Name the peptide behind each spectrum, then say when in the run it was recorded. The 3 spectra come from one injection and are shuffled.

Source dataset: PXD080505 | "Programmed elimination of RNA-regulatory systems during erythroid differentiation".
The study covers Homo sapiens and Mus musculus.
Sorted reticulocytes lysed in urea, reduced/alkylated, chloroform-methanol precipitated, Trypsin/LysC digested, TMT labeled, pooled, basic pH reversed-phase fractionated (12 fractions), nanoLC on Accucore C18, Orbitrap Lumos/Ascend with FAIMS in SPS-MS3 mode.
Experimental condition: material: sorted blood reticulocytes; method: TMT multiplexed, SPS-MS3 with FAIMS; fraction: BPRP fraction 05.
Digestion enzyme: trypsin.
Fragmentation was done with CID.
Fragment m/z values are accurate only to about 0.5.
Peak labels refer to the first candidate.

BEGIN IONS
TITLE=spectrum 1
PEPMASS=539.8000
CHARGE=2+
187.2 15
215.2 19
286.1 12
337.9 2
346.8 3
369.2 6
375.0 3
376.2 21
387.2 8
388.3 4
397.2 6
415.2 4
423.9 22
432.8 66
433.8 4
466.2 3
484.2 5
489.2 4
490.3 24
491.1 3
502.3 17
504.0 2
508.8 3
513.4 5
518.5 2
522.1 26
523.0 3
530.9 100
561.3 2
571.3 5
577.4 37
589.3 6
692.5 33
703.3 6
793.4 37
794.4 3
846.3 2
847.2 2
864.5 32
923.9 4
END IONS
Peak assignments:
precursor-H2O²⁺	530.9
y6²⁺	432.8
y3	577.4
y5	793.4
y4	692.5
y6	864.5
y2	490.3
y6-H2O²⁺	423.9
y1	376.2
b2	215.2
b5	502.3
a2	187.2
b3	286.1
b4	387.2
y5²⁺	397.2
b6	589.3
b4-H2O	369.2
b7	703.3
b6-H2O	571.3
b5-H2O	484.2
y7²⁺	489.2
y5+i	794.4
y4²⁺	346.8
a6	561.3
Match: TLATDSNK[+229.1629]
Posterior probability: 99%
Could also be: none found
Elution time: 7.2 minutes

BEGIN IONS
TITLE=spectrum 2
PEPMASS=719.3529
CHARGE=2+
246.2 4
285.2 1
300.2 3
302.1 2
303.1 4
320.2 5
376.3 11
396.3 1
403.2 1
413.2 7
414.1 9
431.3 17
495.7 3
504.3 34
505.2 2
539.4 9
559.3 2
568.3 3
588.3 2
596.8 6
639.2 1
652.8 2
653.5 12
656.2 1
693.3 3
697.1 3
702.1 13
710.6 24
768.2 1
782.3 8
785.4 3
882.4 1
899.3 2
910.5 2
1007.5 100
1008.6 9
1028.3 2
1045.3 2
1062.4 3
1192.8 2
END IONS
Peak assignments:
y6	1007.5
y6²⁺	504.3
precursor-H2O²⁺	710.6
b4	431.3
y3	653.5
y1	376.3
y6+i	1008.6
y2	539.4
b4-NH3	414.1
y4	782.3
b4-H2O	413.2
y8²⁺	596.8
b3	303.1
b2	246.2
y7²⁺	568.3
b7	785.4
b9	1062.4
y8	1192.8
b8	899.3
y5	910.5
y7-H2O²⁺	559.3
b9-NH3	1045.3
b8-NH3	882.4
b6	656.2
b3-H2O	285.2
Match: MNGQPQENYK[+229.1629]
Posterior probability: 99%
Could also be: none found
Elution time: 8.0 minutes

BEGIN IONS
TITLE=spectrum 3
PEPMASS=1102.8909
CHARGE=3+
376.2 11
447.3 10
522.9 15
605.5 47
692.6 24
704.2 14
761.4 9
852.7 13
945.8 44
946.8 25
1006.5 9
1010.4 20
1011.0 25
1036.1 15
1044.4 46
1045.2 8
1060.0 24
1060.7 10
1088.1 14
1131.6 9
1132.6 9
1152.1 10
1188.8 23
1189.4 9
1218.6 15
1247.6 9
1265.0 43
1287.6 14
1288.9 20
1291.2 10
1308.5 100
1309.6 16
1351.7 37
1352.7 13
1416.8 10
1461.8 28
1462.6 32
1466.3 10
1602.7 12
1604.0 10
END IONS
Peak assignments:
y23²⁺	1308.5
y4	605.5
y8	1044.4
y16²⁺	945.8
y22²⁺	1265.0
b26²⁺	1351.7
y26²⁺	1461.8
y18²⁺	1060.0
b7	692.6
b12	1188.8
y17²⁺	1010.4
b20-H2O²⁺	1036.1
y8²⁺	522.9
y10	1218.6
y5	704.2
b13	1287.6
b16	1602.7
y1	376.2
b29²⁺	1466.3
y2	447.3
y20²⁺	1152.1
b14	1416.8
b8-H2O	761.4
y9	1131.6
Match: TVPSPPISPQALVEGENDEQSSPDQVSAAK[+229.1629]
Posterior probability: 99%
Could also be: none found
Elution time: 67.0 minutes